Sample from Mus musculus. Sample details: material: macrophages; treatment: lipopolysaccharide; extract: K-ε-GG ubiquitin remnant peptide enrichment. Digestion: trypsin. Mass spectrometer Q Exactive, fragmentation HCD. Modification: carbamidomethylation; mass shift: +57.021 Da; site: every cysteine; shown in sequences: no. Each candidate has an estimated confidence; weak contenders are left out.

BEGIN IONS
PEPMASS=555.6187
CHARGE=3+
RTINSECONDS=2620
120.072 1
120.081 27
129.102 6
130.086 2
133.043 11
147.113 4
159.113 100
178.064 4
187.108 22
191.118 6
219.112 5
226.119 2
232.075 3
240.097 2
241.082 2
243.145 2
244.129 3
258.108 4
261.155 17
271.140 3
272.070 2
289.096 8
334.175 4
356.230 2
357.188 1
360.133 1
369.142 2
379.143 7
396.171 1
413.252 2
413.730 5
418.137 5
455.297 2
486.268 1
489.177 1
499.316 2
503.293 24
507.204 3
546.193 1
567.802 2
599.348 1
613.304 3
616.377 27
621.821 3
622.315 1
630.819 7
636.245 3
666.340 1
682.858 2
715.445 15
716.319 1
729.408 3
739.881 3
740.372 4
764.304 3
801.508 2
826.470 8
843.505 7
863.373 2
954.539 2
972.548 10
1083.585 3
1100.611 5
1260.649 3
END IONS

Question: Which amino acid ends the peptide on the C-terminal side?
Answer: K, that is, lysine.

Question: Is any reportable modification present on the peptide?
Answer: Yes, the peptide has a diglycine remnant of ubiquitin on K11.

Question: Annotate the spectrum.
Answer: y1 147.11 | y2 261.16 | y3 503.29 | y4 616.38 | y5 715.45 | y6 843.51 | y7 972.55 | y8 1100.61 | y9^2 630.82 | y10^2 666.34 | y11^2 739.88 | b2 187.11 | b3 334.18 | y1-H2O 129.10 | y1-NH3 130.09 | y2-H2O 243.15 | y2-NH3 244.13 | y3-NH3 486.27 | y4-NH3 599.35 | y6-NH3 826.47 | y7-H2O 954.54 | y8-NH3 1083.59 | y9-H2O^2 621.82 | a2 159.11 | internal FA-CO 191.12 | internal FA 219.11 | internal AC 232.08 | internal QE-H2O 240.10 | internal QE 258.11 | internal CQ 289.10 | internal LK[GG] 356.23 | internal K[GG]N 357.19 | internal ACQ 360.13 | internal FAC 379.14 | internal CQE 418.14 | internal VLK[GG] 455.30 | internal ACQE 489.18 | internal FACQ 507.20 | internal CQEQ 546.19 | imm F 120.08 | imm C(cam) 133.04

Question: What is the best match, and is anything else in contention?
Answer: SVFACQEQVLK[GG]NK (0.99)